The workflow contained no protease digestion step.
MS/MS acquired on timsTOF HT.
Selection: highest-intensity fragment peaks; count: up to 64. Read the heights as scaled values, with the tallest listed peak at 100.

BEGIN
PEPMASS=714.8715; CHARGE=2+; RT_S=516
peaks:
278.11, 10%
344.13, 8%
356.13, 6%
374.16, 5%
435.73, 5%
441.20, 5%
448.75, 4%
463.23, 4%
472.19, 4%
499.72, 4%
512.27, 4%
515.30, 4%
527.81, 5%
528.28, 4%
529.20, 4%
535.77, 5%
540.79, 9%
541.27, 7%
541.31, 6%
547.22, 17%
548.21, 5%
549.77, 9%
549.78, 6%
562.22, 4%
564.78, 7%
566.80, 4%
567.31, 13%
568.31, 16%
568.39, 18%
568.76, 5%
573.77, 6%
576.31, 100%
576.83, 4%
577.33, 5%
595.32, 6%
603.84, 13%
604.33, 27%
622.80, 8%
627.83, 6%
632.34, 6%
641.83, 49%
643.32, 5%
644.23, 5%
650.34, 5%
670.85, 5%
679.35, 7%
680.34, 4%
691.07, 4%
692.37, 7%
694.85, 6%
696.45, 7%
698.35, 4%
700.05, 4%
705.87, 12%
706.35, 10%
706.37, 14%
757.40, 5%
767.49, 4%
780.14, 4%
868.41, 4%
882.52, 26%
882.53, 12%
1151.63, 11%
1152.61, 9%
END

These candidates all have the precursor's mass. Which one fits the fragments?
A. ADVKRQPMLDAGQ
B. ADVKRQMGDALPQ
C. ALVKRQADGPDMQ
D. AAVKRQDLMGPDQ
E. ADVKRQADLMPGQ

C, that is, ALVKRQADGPDMQ.

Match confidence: 0.99
Peak annotations: 547.22 y5, 622.80 y11^2, 679.35 y12^2, 568.39 b5, 696.45 b6, 767.49 b7, 882.52 b8, 1151.63 b11, 576.31 b11^2, 641.83 b12^2, 472.19 y4-H2O, 529.20 y5-H2O, 644.23 y6-H2O, 567.31 b11-H2O^2, 706.35 prec-NH3^2, 344.13 int. PDM